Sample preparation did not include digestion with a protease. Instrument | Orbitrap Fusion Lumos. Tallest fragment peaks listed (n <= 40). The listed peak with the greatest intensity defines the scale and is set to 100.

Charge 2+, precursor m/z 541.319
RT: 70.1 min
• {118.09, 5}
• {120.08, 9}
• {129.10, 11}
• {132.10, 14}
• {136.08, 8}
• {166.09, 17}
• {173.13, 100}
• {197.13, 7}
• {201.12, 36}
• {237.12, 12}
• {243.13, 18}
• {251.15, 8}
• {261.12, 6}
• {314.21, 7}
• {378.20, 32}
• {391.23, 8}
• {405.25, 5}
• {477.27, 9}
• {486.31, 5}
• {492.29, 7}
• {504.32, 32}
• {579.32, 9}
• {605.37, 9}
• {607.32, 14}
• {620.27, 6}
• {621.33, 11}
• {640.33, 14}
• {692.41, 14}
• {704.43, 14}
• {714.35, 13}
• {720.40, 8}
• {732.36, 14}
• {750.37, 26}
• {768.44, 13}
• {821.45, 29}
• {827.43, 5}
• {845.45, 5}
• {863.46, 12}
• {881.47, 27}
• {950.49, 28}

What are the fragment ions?
y1 +V 118.09
y3 +PY 378.20
b2 +SL 201.12
b3 +L 314.21
b4 +Y 477.27
b5 +K 605.37
b6 +V 704.43
a2 173.13
int(YKV) 391.23
int(LYK) 405.25
int(LYKV) 504.32
imm(Y) 136.08

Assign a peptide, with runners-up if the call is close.
1. SLLYKVPYV (almost certain, 99%)
Probable second peptide in the scan: SLIQHLEEI (2+), giving y1 132.10, b5 579.32, y5 640.33, b6 692.41, b7 821.45, y7 881.47, b8 950.49